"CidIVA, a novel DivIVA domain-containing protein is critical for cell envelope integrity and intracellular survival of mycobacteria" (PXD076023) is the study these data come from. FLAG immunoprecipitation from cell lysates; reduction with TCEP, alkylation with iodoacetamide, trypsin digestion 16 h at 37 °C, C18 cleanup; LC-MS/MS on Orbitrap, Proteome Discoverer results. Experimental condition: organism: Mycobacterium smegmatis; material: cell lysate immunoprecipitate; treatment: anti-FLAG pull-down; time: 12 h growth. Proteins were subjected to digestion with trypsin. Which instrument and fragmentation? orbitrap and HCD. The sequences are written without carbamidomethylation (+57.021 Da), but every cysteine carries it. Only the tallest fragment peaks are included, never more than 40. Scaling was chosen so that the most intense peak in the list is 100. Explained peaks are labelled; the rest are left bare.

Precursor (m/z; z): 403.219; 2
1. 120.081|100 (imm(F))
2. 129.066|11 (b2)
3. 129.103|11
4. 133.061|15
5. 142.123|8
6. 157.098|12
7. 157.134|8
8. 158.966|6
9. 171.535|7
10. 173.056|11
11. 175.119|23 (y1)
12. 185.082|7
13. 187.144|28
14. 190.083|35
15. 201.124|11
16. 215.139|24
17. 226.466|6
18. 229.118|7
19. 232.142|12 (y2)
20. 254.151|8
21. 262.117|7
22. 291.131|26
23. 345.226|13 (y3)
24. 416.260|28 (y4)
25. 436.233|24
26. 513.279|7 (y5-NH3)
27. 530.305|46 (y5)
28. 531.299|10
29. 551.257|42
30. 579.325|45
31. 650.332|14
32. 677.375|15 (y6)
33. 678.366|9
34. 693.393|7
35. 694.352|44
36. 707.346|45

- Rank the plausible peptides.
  {"GAFNALGR": 0.99}